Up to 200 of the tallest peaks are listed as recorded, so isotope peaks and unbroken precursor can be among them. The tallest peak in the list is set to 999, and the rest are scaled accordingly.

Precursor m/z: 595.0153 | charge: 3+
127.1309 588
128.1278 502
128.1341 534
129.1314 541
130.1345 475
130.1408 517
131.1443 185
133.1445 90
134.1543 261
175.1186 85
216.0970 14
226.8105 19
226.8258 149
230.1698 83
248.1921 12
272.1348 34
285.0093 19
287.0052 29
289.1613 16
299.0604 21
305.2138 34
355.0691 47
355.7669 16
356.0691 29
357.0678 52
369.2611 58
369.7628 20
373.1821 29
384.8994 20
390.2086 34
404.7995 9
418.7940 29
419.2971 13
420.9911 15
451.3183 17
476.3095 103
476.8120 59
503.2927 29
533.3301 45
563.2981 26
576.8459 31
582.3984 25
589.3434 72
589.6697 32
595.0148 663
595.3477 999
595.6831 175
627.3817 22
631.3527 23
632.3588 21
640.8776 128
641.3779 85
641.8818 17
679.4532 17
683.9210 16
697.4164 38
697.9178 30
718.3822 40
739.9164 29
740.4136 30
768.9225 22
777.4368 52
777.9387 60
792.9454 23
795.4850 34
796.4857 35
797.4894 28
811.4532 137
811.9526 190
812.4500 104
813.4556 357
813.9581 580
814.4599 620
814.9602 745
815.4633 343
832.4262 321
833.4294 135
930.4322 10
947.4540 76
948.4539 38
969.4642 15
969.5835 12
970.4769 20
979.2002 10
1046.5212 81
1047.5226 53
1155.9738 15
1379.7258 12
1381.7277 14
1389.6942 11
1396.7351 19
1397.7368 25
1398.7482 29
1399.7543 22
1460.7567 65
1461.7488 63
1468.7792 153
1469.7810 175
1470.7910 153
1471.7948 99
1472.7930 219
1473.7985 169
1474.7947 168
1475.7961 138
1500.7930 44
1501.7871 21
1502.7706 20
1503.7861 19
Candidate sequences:
1. (+304.21)-K(+304.21)VDNSQITNR: confident
Modifications: a TMTpro tag on the N-terminus and a TMTpro tag on K1
Elemental formula: C63[13C]14H133N19[15N]4O24
Bond coverage: 9 of 9
Neutral mass: 1782.024 Da
Order not fixed by the main ion series: none
Peak annotations: 595.3477 precursor+++ 13C; 595.0148 precursor+++; 127.1309 reporter; 129.1314 reporter; 128.1341 reporter; 130.1408 reporter; 128.1278 reporter; 130.1345 reporter; 832.4262 y7; 134.1543 reporter; 131.1443 reporter; 595.6831 precursor+++ 13C2; 833.4294 y7 13C; 640.8776 b6++; 476.3095 b3++; 133.1445 reporter; 641.3779 b6++ 13C; 175.1186 y1; 1046.5212 y9; 947.4540 y8; 589.3434 precursor-NH3+++; 476.8120 b3++ 13C; 369.2611 b1++; 1047.5226 y9 13C; 533.3301 b4++; 718.3822 y6; 697.4164 b7++; 948.4539 y8 13C; 305.2138 intact tag; 272.1348 y2-NH3; 390.2086 y3; 576.8459 b5++; 697.9178 b7++ 13C; 503.2927 y4; 418.7940 b2++; 373.1821 y3-NH3; 631.3527 y5; 369.7628 b1++ 13C; 641.8818 b6++ 13C2; 289.1613 y2; 419.2971 b2++ 13C; 930.4322 y8-NH3

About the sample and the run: The protein sample was treated with trypsin for digestion. Acquisition instrument: Orbitrap Fusion Lumos.